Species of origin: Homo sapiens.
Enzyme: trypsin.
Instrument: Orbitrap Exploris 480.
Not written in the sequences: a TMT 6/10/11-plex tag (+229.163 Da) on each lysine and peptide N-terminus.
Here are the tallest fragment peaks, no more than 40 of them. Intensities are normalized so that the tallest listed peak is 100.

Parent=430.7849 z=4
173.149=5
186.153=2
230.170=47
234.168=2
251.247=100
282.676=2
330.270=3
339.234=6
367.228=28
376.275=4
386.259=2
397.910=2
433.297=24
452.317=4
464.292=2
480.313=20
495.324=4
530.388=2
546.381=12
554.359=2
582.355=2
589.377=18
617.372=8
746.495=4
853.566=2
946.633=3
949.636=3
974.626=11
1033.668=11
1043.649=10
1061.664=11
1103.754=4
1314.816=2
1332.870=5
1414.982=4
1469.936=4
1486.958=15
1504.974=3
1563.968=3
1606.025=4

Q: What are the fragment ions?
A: 376.28: y1; 433.30: y2; 546.38: y3; 746.50: y5; 1103.75: y6; 367.23: b1; 480.31: b2; 617.37: b3; 974.63: b4; 1061.66: b5; 1043.65: b5-H2O; 339.23: a1; 452.32: a2; 589.38: a3; 946.63: a4; 1033.67: a5; 495.32: internal HK; 582.36: internal HKS; 230.17: whole tag

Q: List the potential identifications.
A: HIHKSLIGK
Confidence: near certain

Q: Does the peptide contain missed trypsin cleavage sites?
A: 1 missed, following K4.

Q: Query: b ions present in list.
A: b1, b2, b3, b4 and b5.